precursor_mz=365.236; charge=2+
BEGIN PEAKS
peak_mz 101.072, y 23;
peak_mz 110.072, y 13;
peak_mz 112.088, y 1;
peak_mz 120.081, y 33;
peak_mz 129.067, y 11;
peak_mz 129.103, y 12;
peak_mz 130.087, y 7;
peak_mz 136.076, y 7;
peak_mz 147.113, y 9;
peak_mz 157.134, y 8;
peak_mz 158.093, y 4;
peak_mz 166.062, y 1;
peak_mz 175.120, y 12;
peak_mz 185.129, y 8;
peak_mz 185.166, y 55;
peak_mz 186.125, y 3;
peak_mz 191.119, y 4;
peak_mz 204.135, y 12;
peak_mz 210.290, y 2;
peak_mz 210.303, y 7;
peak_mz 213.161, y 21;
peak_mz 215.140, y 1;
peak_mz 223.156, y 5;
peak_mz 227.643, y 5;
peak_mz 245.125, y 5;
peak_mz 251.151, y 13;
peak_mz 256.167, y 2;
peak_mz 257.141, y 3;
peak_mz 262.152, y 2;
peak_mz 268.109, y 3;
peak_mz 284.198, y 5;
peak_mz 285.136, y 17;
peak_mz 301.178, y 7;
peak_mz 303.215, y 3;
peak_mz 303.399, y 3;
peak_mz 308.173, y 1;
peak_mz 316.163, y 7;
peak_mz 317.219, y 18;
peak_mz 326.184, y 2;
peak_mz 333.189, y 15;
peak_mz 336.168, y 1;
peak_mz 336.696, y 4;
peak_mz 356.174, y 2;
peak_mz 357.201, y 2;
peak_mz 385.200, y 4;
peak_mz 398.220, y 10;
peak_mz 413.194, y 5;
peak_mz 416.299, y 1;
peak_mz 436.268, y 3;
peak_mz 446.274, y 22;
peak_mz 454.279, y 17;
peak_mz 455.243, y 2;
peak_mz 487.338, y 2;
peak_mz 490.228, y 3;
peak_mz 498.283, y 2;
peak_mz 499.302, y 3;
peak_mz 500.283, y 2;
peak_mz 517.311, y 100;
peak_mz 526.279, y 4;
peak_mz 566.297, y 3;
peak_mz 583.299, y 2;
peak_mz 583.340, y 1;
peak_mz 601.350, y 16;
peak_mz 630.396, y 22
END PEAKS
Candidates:
  VLAIASR (firm, 99%)
Modified residues: none
Protein match: Large ribosomal subunit protein uL14m (mRpL14, Q9W4Z2)
Position in protein: 153-159
Order not shown by the fragments: none
Marked peaks: 112.088 -> imm(R-NH3); 157.134 -> int LA-CO; 158.093 -> y1-NH3+; 175.120 -> y1+; 185.129 -> int LA; 185.166 -> a2+; 213.161 -> b2+; 245.125 -> y2-NH3+; 256.167 -> int AIA; 262.152 -> y2+; 284.198 -> b3+; 316.163 -> y3-NH3+; 333.189 -> y3+; 446.274 -> y4+; 499.302 -> y5-H2O+; 500.283 -> y5-NH3+; 517.311 -> y5+; 630.396 -> y6+

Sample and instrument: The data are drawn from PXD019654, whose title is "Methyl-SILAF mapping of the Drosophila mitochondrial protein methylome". Sample source (organism): Drosophila melanogaster. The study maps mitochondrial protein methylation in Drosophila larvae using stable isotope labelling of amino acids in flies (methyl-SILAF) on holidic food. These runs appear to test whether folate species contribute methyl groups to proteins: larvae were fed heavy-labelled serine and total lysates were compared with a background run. The protease used was trypsin. The spectra were recorded with HCD fragmentation.